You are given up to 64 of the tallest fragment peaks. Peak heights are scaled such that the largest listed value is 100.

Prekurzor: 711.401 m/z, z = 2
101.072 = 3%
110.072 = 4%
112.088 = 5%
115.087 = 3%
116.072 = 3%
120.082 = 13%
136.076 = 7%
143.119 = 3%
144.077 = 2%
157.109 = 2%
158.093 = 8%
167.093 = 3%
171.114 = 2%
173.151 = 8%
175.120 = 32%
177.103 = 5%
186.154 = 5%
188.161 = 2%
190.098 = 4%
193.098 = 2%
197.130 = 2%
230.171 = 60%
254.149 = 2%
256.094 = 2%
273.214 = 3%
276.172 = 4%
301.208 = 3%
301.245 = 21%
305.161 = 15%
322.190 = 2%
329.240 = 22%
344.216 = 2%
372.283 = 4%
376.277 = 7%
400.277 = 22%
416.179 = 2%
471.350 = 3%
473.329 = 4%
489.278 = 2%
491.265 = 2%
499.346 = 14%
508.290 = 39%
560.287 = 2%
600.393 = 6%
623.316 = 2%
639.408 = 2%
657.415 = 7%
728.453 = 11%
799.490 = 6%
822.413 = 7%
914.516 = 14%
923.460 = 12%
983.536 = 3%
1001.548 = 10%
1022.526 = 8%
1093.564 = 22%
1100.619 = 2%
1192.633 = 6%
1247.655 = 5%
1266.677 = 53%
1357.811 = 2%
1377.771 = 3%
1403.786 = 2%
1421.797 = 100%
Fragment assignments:
175.120 → y1
322.190 → y2
508.290 → y4
623.316 → y5
822.413 → y8
923.460 → y9
1022.526 → y10
1093.564 → y11
329.240 → b1
400.277 → b2
499.346 → b3
600.393 → b4
657.415 → b5
728.453 → b6
799.490 → b7
914.516 → b8
1001.548 → b9
1100.619 → b10
157.109 → y1-H2O
158.093 → y1-NH3
305.161 → y2-NH3
491.265 → y4-NH3
639.408 → b5-H2O
983.536 → b9-H2O
301.245 → a1
372.283 → a2
471.350 → a3
1421.797 → precursor
143.119 → int. AV-CO
171.114 → int. AV
112.088 → imm R-NH3
120.082 → imm F
230.171 → tag ion
Possible sequences:
#1 (tmt)-VAVTGAADSVFR | very high
Elemental formula: C60[13C]4H105N16[15N]O19
Calculated monoisotopic mass: 1420.7877 Da
Explained intensity: 75%
Bond coverage: 11 of 11
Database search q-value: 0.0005
Taxon: Cupriavidus necator
Residues the ladder does not order: none

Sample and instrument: The sample is from Cupriavidus necator H16. The sample: strain: H16; material: cells. The protease here was trypsin. Instrument of acquisition: Q Exactive. The peak lists were processed by MaxQuant, which moves fragments of known charge to their 1+ m/z.